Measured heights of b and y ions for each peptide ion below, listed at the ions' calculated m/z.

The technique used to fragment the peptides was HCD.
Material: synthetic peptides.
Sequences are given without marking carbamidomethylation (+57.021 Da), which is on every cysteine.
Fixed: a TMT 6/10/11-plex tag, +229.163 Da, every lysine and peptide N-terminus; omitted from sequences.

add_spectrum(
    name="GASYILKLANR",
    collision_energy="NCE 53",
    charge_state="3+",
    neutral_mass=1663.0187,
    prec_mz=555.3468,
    MZ=np.array([175.119, 287.192, 289.162, 358.229, 360.199, 445.261, 473.283, 596.379, 608.324, 721.408, 830.541, 834.492, 943.625, 1056.709]),
    y=np.array([100, 39, 11, 46, 16, 91, 13, 8, 69, 29, 2, 11, 3, 1]),
    label=["y1", "b1", "y2", "b2", "y3", "b3", "y4", "b7++", "b4", "b5", "y5", "b6", "y6", "y7"]
)

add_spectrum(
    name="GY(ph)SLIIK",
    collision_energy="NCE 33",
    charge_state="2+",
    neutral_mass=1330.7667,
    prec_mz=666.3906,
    MZ=np.array([287.192, 376.276, 489.360, 530.221, 602.444, 617.253, 715.528, 730.337, 802.560, 843.422, 956.506, 1045.590]),
    y=np.array([14, 100, 59, 12, 29, 12, 10, 34, 14, 60, 50, 6]),
    label=["b1", "y1", "y2", "b2", "y3", "b3", "y4", "b4", "y5", "b5", "b6", "y6"]
)

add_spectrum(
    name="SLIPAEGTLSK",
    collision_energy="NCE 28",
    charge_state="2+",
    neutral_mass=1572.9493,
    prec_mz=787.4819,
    MZ=np.array([317.202, 376.276, 430.286, 463.308, 516.300, 543.370, 572.842, 576.392, 677.440, 711.460, 734.461, 840.503, 863.504, 897.524, 934.541, 998.572, 1031.593, 1111.656, 1144.677, 1257.762]),
    y=np.array([10, 7, 40, 9, 6, 100, 2, 4, 2, 3, 13, 7, 5, 1, 3, 2, 78, 2, 6, 2]),
    label=["b1", "y1", "b2", "y2", "y8++", "b3", "y9++", "y3", "y4", "b5", "y5", "b6", "y6", "b7", "y7", "b8", "y8", "b9", "y9", "y10"]
)

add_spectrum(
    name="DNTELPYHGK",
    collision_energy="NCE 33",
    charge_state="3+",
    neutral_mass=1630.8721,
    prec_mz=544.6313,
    MZ=np.array([285.682, 345.197, 367.213, 376.276, 415.740, 433.297, 459.240, 472.282, 560.288, 570.356, 600.298, 628.809, 689.330, 733.419, 802.414, 830.472, 899.467, 1062.531]),
    y=np.array([100, 2, 9, 10, 45, 93, 3, 15, 11, 40, 4, 1, 55, 12, 47, 14, 3, 13]),
    label=["y3++", "b1", "y4++", "y1", "y5++", "y2", "b2", "y6++", "b3", "y3", "b8++", "b9++", "b4", "y4", "b5", "y5", "b6", "b7"]
)

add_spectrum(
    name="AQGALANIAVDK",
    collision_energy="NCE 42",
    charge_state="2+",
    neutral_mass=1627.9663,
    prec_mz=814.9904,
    MZ=np.array([301.207, 376.276, 429.266, 486.287, 491.303, 557.324, 590.371, 661.408, 670.409, 741.446, 774.492, 855.489, 888.535, 959.572, 968.573, 1039.610, 1072.656, 1138.678, 1200.715, 1253.705]),
    y=np.array([57, 100, 39, 44, 26, 80, 17, 25, 50, 31, 8, 50, 6, 6, 12, 8, 3, 3, 2, 3]),
    label=["b1", "y1", "b2", "b3", "y2", "b4", "y3", "y4", "b5", "b6", "y5", "b7", "y6", "y7", "b8", "b9", "y8", "b10", "y10", "b11"]
)

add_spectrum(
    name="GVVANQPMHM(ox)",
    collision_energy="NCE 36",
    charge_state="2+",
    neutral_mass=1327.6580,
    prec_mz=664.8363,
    MZ=np.array([166.053, 303.112, 386.260, 434.153, 485.328, 531.205, 556.366, 582.313, 670.409, 798.467, 895.520, 1026.560]),
    y=np.array([28, 58, 17, 3, 50, 17, 44, 11, 55, 100, 9, 33]),
    label=["y1", "y2", "b2", "y3", "b3", "y4", "b4", "b9++", "b5", "b6", "b7", "b8"]
)

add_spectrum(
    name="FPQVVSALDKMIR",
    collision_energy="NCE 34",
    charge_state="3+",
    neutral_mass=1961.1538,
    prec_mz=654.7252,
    MZ=np.array([175.119, 288.203, 377.239, 388.754, 419.243, 446.268, 474.291, 502.810, 538.328, 581.844, 602.350, 631.379, 680.913, 701.418, 744.942, 772.466, 776.501, 793.469, 800.487, 837.986, 891.528, 894.528, 1004.612, 1162.682, 1186.667, 1261.750]),
    y=np.array([39, 3, 76, 100, 3, 6, 2, 3, 3, 8, 21, 13, 6, 17, 3, 7, 5, 82, 5, 10, 3, 16, 3, 7, 12, 2]),
    label=["y1", "y2", "b1", "y4++", "y3", "y5++", "b2", "y6++", "y7++", "y8++", "b3", "y9++", "y10++", "b4", "y11++", "b10++", "y4", "y12++", "b5", "b11++", "y5", "b12++", "y6", "y8", "b9", "y9"]
)

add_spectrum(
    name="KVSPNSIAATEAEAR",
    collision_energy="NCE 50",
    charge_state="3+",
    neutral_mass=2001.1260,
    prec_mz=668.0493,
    MZ=np.array([175.119, 246.156, 294.218, 343.752, 374.185, 375.199, 387.268, 435.794, 446.236, 466.246, 492.816, 536.332, 575.278, 587.428, 592.874, 628.392, 676.326, 686.497, 747.363, 773.529, 818.400, 931.484, 984.624, 1018.516, 1071.656, 1132.559, 1229.612, 1316.644, 1415.713]),
    y=np.array([100, 91, 42, 27, 3, 5, 52, 4, 31, 2, 67, 46, 8, 50, 12, 8, 10, 14, 13, 14, 20, 5, 7, 4, 6, 3, 4, 2, 1]),
    label=["y1", "y2", "b1++", "b2++", "y7++", "y3", "b3++", "b4++", "y4", "y9++", "b5++", "b6++", "y5", "b1", "b7++", "b8++", "y6", "b2", "y7", "b3", "y8", "y9", "b5", "y10", "b6", "y11", "y12", "y13", "y14"]
)

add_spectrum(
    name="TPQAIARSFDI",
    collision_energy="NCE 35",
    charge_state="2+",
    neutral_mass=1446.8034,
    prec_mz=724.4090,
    MZ=np.array([132.102, 247.129, 331.218, 484.298, 527.814, 556.329, 559.304, 627.366, 658.862, 708.367, 740.450, 811.488, 821.452, 892.489, 1020.547, 1117.600]),
    y=np.array([2, 6, 100, 13, 4, 9, 3, 23, 97, 8, 16, 9, 4, 8, 5, 72]),
    label=["y1", "y2", "b1", "b7++", "b8++", "b3", "y10++", "b4", "b10++", "y6", "b5", "b6", "y7", "y8", "y9", "y10"]
)

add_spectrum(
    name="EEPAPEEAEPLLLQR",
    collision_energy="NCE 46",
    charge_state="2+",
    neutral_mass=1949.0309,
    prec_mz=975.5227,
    MZ=np.array([175.119, 303.178, 359.213, 416.262, 488.255, 529.346, 585.308, 642.430, 656.345, 739.482, 868.525, 882.441, 939.562, 1011.483, 1068.605, 1082.520, 1197.647, 1211.563, 1294.700, 1462.790]),
    y=np.array([49, 11, 100, 8, 52, 6, 22, 2, 45, 26, 1, 9, 4, 6, 3, 3, 1, 4, 2, 2]),
    label=["y1", "y2", "b1", "y3", "b2", "y4", "b3", "y5", "b4", "y6", "y7", "b6", "y8", "b7", "y9", "b8", "y10", "b9", "y11", "y13"]
)

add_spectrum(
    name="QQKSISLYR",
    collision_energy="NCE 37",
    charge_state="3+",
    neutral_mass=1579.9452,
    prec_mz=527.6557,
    MZ=np.array([175.119, 338.182, 358.229, 422.276, 451.266, 465.792, 486.287, 522.334, 538.298, 548.340, 565.850, 612.369, 622.392, 651.382, 703.924, 738.414, 1223.731]),
    y=np.array([84, 4, 19, 14, 5, 28, 9, 31, 15, 14, 100, 27, 53, 9, 40, 16, 4]),
    label=["y1", "y2", "b1", "b3++", "y3", "b4++", "b2", "b5++", "y4", "y7++", "b6++", "y8++", "b7++", "y5", "b8++", "y6", "y8"]
)